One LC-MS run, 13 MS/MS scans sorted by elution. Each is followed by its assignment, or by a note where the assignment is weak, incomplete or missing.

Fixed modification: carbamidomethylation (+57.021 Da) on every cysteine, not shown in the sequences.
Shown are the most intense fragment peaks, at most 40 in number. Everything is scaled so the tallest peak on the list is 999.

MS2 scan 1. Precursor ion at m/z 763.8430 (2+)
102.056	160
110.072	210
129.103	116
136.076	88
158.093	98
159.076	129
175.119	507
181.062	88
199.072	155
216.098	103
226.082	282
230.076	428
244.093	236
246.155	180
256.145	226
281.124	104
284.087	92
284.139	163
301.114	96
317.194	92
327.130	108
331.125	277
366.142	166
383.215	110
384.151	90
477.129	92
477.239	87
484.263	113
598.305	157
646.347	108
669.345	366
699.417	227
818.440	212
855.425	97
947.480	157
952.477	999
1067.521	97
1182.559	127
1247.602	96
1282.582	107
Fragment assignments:
* 952.477 = y8
* 175.119 = y1
* 230.076 = int GGD
* 669.345 = y6
* 226.082 = b2-H2O
* 331.125 = int TGGD
* 244.093 = b2
* 256.145 = int PW-CO
* 110.072 = imm. H
* 246.155 = y2
* 284.139 = int PW
* 102.056 = a1
* 598.305 = y5
* 159.076 = int TG
* 484.263 = y4
* 383.215 = y3
* 327.130 = b3-H2O
* 1282.582 = y12
* 216.098 = a2
* 158.093 = y1-NH3
* 855.425 = y7
* 384.151 = b4-H2O
Best hit: ENTGGDPWANTHAR picked at isotope +1 (99%)

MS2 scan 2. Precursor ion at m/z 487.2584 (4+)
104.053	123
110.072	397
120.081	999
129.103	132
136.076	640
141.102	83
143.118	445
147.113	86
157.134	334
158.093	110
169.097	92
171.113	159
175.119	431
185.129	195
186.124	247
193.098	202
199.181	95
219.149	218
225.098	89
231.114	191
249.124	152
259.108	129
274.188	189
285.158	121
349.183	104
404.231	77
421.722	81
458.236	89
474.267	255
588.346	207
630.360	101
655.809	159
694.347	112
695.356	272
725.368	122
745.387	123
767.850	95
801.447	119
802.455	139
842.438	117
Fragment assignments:
* 120.081 = imm. F
* 175.119 = y1
* 110.072 = imm. H
* 157.134 = a2
* 185.129 = b2
* 655.809 = y12++
* 158.093 = y1-NH3
* 349.183 = y3
* 767.850 = y14++
Best hit: IALLSHSNFGSRPTDSSR picked at isotope +1 (70%); else something else (30%)

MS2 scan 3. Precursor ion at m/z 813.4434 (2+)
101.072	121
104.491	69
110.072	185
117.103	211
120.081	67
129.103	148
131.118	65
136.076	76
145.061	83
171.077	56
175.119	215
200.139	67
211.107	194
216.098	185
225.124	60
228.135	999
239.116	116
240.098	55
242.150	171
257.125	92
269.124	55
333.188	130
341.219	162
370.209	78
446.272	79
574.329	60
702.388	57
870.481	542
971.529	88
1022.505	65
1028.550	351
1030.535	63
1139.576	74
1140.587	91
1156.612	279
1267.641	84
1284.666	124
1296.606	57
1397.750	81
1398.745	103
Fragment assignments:
* 228.135 = b2
* 870.481 = y8
* 1028.550 = y10
* 1156.612 = y11
* 175.119 = y1
* 211.107 = b2-NH3
* 242.150 = int QI
* 341.219 = b3
* 333.188 = y3
* 1284.666 = y12
* 101.072 = imm. Q
* 1398.745 = y13 iso1
* 257.125 = int QQ
* 1140.587 = y11-NH3 iso1
* 971.529 = y9
* 1267.641 = y12-NH3
* 1397.750 = y13
* 446.272 = y4
* 370.209 = int QIQ
* 1139.576 = y11-NH3
* 200.139 = a2
* 574.329 = y5
* 702.388 = y6
Best hit: VQIQQGTPAQQLGTR picked at isotope +1 (99%)

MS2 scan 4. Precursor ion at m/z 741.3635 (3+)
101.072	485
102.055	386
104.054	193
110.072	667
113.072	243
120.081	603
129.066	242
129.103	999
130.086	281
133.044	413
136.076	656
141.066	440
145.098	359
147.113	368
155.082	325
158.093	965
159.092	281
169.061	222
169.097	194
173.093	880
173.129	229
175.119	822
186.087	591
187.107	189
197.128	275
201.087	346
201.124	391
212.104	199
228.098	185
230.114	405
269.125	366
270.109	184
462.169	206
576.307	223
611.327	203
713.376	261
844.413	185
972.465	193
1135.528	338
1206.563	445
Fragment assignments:
* 158.093 = a2
* 173.093 = int AT
* 175.119 = y1
* 110.072 = imm. H
* 136.076 = imm. Y
* 186.087 = b2
* 101.072 = imm. Q
* 1206.563 = y10
* 230.114 = int TQ
* 201.124 = int TV
* 269.125 = b3-H2O
* 145.098 = int AT-CO
* 1135.528 = y9
* 155.082 = int AT-H2O
* 713.376 = y6
* 173.129 = int TV-CO
* 576.307 = y5
* 169.061 = b2-NH3
* 212.104 = int TQ-H2O
* 972.465 = y8
* 104.054 = imm. M
* 844.413 = y7
* 270.109 = b3-NH3
Best hit: NATADTVTQIAYQMHGDTKR picked at isotope +1 (90%)

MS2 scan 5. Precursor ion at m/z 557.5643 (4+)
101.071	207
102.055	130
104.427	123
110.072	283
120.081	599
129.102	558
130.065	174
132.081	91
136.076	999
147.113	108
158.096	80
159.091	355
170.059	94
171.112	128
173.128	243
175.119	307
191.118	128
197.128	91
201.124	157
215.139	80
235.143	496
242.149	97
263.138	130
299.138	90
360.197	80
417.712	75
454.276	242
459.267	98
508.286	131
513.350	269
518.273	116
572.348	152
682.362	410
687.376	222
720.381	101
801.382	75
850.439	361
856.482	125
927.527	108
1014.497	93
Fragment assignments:
* 682.362 = y6
* 175.119 = y1
* 110.072 = imm. H
* 173.128 = a2
* 101.071 = imm. Q
* 201.124 = b2
* 508.286 = b5
* 102.055 = imm. E
* 518.273 = y9-NH3++
Best hit: TVVHAPSQLQIELKPNQPAR picked at isotope +1 (60%); else something else (40%)

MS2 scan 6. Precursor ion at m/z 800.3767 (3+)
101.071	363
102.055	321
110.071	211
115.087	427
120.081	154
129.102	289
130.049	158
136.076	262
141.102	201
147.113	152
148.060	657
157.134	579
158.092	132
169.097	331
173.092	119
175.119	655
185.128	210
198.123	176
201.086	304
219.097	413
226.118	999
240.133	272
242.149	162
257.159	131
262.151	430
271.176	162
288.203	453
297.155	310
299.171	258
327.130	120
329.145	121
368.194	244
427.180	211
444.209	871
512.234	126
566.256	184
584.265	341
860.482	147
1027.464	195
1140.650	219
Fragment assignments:
* 444.209 = y4
* 148.060 = y1
* 157.134 = a2
* 219.097 = y2
* 101.071 = imm. Q
* 584.265 = int PAAQSE
* 102.055 = imm. E
* 297.155 = int PQA
* 201.086 = y2-H2O
* 240.133 = int PAA
* 299.171 = b4
* 368.194 = int PAAQ
* 427.180 = y4-NH3
* 185.128 = b2
* 1027.464 = y10
* 242.149 = b3
* 271.176 = a4
* 130.049 = y1-H2O
* 329.145 = y3-H2O
Best hit: AIGGIEQQQSGTAEPAAQSEPQAE picked at isotope +2 (80%); else something else (20%)

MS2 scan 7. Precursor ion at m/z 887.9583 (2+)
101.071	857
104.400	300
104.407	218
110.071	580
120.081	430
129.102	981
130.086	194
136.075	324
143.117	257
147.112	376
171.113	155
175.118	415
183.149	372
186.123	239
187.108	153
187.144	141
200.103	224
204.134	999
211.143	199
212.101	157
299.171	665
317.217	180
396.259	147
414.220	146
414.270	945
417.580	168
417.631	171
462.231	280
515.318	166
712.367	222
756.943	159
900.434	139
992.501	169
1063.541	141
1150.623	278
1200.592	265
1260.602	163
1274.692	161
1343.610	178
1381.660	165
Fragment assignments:
* 204.134 = y2
* 129.102 = y1-H2O
* 414.270 = y4
* 101.071 = imm. Q
* 299.171 = b3
* 110.071 = imm. H
* 120.081 = imm. F
* 147.112 = y1
* 183.149 = int PI-CO
* 136.075 = imm. Y
* 462.231 = b4
* 1200.592 = y11
* 143.117 = a2
* 186.123 = y2-H2O
* 200.103 = int AQ
* 211.143 = int PI
* 130.086 = y1-NH3
* 317.217 = y3
* 992.501 = y9
* 515.318 = y5
* 1260.602 = b11
* 171.113 = b2
* 187.108 = y2-NH3
* 396.259 = y4-H2O
* 1063.541 = y10
Best hit: VAQYLHANSFQ(+0.98)TPIGK (50%); else VAQYLHAN(+0.98)SFQTPIGK (45%)

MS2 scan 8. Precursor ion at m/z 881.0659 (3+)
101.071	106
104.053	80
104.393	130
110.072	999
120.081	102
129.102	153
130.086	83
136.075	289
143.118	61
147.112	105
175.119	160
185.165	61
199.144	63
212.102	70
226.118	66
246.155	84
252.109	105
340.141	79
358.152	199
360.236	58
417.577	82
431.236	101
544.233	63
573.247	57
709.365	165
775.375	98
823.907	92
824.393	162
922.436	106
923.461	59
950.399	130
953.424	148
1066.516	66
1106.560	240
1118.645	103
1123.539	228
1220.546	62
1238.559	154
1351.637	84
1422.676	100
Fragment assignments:
* 110.072 = imm. H
* 136.075 = imm. Y
* 1123.539 = y10
* 358.152 = b3
* 709.365 = y6
* 824.393 = y7
* 1238.559 = y11
* 129.102 = y1-H2O
* 953.424 = y8
* 950.399 = b8
* 252.109 = int HN
* 147.112 = y1
* 1422.676 = y13
* 1351.637 = y12
* 130.086 = y1-NH3
* 104.053 = imm. M
* 340.141 = b3-H2O
* 1066.516 = y9
* 544.233 = b9++
* 1220.546 = y11-H2O
* 360.236 = y3
* 573.247 = b5
Best hit: YGHNTVYDHMALDGLEDAYDRGK picked at isotope +1 (99%)

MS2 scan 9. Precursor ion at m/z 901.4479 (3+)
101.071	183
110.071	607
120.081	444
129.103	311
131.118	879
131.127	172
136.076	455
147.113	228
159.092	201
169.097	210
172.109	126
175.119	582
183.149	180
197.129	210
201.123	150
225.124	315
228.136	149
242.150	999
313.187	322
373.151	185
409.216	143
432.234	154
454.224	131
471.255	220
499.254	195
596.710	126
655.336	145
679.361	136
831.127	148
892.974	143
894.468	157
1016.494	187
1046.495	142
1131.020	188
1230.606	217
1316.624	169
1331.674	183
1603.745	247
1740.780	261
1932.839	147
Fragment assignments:
* 242.150 = b2
* 110.071 = imm. H
* 175.119 = y1
* 313.187 = b3
* 225.124 = b2-NH3
* 1740.780 = y14
* 1603.745 = y13
* 471.255 = a5
* 1230.606 = y21++
* 159.092 = imm. W
* 499.254 = b5
* 1016.494 = y8
* 101.071 = imm. Q
* 1316.624 = y10
* 432.234 = y3
Best hit: LQAEGIVLHHASEWNAQQQEWAR picked at isotope +1 (90%)

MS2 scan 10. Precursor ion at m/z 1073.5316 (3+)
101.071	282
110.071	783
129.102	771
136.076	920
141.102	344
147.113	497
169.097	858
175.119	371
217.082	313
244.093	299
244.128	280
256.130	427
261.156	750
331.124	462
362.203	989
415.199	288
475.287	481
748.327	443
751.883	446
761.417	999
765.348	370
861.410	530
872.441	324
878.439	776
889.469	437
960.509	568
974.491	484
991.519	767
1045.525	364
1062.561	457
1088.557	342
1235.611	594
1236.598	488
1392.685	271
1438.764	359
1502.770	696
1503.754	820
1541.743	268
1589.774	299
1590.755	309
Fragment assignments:
* 761.417 = y7
* 362.203 = y3
* 136.076 = imm. Y
* 169.097 = int PA
* 110.071 = imm. H
* 878.439 = b7
* 129.102 = y1-H2O
* 991.519 = b8
* 261.156 = y2
* 1502.770 = y14
* 1235.611 = y11
* 960.509 = y9
* 861.410 = b7-NH3
* 147.113 = y1
* 974.491 = b8-NH3
* 475.287 = y4
* 331.124 = int SEN
* 1062.561 = b9
* 751.883 = y14++
* 748.327 = b6-NH3
* 889.469 = y8
* 256.130 = int ASP
* 765.348 = b6
* 1045.525 = b9-NH3
* 1438.764 = y14-CH4SO
* 141.102 = int PA-CO
* 1088.557 = y10
* 872.441 = y8-NH3
* 217.082 = int SE
* 244.093 = int EN
* 1589.774 = y15
* 415.199 = int PAVM(+15.99)
* 101.071 = a1
* 244.128 = y2-NH3
* 1392.685 = b12
Best hit: QEQHIELIASENYASPAVM(+15.99)QAQGTQLTNK picked at isotope +3 (98%)

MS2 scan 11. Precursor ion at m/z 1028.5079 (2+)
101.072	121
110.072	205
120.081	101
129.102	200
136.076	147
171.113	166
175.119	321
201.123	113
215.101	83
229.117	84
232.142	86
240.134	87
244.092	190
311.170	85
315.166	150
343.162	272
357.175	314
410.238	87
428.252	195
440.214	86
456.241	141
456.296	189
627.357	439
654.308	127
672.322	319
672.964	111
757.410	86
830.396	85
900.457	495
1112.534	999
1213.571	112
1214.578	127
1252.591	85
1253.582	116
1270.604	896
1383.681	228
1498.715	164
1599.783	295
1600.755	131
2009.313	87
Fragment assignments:
* 1112.534 = y11
* 1270.604 = y13
* 900.457 = y9
* 627.357 = y6
* 175.119 = y1
* 672.322 = b7
* 357.175 = b4
* 1599.783 = y16
* 343.162 = int GADV
* 1383.681 = y14
* 428.252 = a5
* 244.092 = int GAD
* 456.296 = y4
* 171.113 = b2
* 1498.715 = y15
* 456.241 = b5
* 654.308 = b7-H2O
* 1214.578 = y12 iso1
* 1253.582 = y13-NH3
* 201.123 = int VT
* 1213.571 = y12
* 1252.591 = y13-H2O
* 229.117 = int DI
* 215.101 = int DV
Best hit: IGADVTDIGTPDGTDGNPALR picked at isotope +1 (99%)

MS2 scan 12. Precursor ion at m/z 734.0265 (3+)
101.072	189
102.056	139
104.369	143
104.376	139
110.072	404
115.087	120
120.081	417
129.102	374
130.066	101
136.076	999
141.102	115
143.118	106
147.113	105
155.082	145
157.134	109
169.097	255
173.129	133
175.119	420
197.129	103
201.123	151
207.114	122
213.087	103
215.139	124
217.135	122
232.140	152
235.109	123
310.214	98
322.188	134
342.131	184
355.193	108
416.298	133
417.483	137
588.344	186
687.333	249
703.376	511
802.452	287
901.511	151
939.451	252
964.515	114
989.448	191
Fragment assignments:
* 136.076 = imm. Y
* 703.376 = y6
* 175.119 = y1
* 120.081 = imm. F
* 802.452 = y7
* 989.448 = b10
* 588.344 = y5
* 901.511 = y8
* 201.123 = int TV
* 155.082 = int PG
* 416.298 = y3
* 173.129 = int TV-CO
* 217.135 = a2
Best hit: FPGTVTVDGDYM(+15.99)VVN(+0.98)GDKIR (90%)

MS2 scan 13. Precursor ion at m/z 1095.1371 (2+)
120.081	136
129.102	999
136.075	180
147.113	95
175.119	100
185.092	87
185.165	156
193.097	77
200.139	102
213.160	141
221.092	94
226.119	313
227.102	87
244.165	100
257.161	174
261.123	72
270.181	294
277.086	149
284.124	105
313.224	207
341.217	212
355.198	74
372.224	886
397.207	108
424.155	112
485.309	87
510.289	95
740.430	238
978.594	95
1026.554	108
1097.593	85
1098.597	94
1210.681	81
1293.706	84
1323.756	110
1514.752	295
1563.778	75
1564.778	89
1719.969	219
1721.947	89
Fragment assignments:
* 129.102 = y1-H2O
* 372.224 = y3
* 226.119 = int PQ
* 270.181 = b3
* 740.430 = y7
* 1719.969 = y18
* 341.217 = b4
* 313.224 = a4
* 257.161 = y2-H2O
* 185.165 = a2
* 213.160 = b2
* 1323.756 = y14
* 397.207 = int PDAI
* 1026.554 = y11
* 284.124 = int PDA
* 200.139 = int AK
* 978.594 = b10
* 147.113 = y1
* 510.289 = int PDAIL
* 1098.597 = y12 iso1
* 485.309 = y4
* 185.092 = int PS
* 1097.593 = y12
* 1210.681 = y13
* 355.198 = y3-NH3
Best hit: LVGAKPDAILIAGAGTPSALPQK picked at isotope +1 (99%)

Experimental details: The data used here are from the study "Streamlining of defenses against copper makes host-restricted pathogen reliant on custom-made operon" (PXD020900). Material from Bordetella bronchiseptica was analysed. The sample: material: cells; medium: Stainer-Scholte medium. The digest was prepared with trypsin. Instrument for these spectra: Q Exactive.